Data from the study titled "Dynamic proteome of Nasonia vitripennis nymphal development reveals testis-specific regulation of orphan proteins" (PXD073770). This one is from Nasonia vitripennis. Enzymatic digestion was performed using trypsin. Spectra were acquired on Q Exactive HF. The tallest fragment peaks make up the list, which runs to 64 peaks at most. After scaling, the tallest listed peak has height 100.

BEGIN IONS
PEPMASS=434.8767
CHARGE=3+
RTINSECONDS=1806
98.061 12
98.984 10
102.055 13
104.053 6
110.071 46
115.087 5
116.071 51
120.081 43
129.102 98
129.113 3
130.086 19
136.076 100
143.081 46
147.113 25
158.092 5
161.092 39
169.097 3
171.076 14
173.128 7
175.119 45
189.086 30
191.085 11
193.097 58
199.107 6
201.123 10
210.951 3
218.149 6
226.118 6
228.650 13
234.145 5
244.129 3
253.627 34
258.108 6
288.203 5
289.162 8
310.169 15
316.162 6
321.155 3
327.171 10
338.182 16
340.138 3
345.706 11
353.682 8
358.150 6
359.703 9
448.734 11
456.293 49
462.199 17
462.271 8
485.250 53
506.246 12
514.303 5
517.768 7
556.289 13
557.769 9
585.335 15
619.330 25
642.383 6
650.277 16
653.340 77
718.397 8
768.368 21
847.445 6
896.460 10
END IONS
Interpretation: STSMKDPAFYR
How sure: 99%
Modifications: none; Chemical formula: C57H87N15O18S; Theoretical neutral mass: 1301.6074 Da; Precursor error: +0.7 ppm; Matched intensity: 45%; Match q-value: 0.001; From protein: Uncharacterized protein (A0A7M7TCF4); Taxon: Nasonia vitripennis; Specificity: one end was not made by the enzyme; Stretches of unproven order: S1-T2, S3-M4
What each peak is:
136.076,immonium Y
653.340,y5
485.250,y3
175.119,y1
120.081,immonium F
161.092,a2
189.086,b2
768.368,y6
462.199,int SMKD
338.182,y2
650.277,b6
171.076,b2-H2O
556.289,y4
448.734,y7++
327.171,y5++
896.460,y7
557.769,y9++
104.053,immonium M
316.162,int PAF
258.108,b3-H2O
158.092,y1-NH3
129.113,immonium R
169.097,int PA
244.129,int KD
321.155,y2-NH3